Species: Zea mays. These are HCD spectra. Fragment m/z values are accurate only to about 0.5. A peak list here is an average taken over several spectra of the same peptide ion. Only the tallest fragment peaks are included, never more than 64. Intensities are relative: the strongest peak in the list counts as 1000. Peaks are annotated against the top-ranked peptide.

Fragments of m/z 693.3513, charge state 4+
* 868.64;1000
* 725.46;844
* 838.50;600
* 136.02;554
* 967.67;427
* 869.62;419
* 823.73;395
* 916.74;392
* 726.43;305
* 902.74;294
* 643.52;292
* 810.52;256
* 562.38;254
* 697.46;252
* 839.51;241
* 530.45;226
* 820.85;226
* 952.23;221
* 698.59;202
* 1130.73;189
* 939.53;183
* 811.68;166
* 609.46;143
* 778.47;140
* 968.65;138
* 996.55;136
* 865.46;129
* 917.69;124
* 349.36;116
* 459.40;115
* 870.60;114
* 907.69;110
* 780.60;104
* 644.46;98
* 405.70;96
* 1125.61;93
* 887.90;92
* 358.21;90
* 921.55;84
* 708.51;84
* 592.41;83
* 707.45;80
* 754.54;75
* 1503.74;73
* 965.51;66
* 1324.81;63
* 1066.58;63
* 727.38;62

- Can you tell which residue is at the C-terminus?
  K (lysine).

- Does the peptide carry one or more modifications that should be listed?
  None to report.

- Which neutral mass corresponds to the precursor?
  2769.376 Da, obtained as 4 × (m/z − 1.00728).

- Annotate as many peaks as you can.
  459.40 y4 | 530.45 y5 | 643.52 y6 | 868.64 y8 | 967.67 y9 | 1130.73 y10 | 1324.81 y12 | 823.73 y15++ | 887.90 y16++ | 592.41 y16+++ | 916.74 y17++ | 562.38 b4 | 725.46 b5 | 838.50 b6 | 939.53 b7 | 996.55 b8 | 1125.61 b9 | 1503.74 b13 | 820.85 b14++ | 902.74 b15++ | 952.23 b16++ | 754.54 y7-NH3 | 907.69 y17-H2O++ | 707.45 b5-H2O | 921.55 b7-H2O | 697.46 a5 | 810.52 a6 | 136.02 immonium Y | 644.46 y6 M+1 | 726.43 b5 M+1 | 839.51 b6 M+1 | 869.62 y8 M+1 | 968.65 y9 M+1

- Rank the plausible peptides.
  EREFYLTGESYAGHYVPQLAQAIK
Estimated confidence: very high

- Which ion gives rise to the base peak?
  Peak at m/z 868.64, assigned y8: the last 8 residues (PQLAQAIK), charge 1+.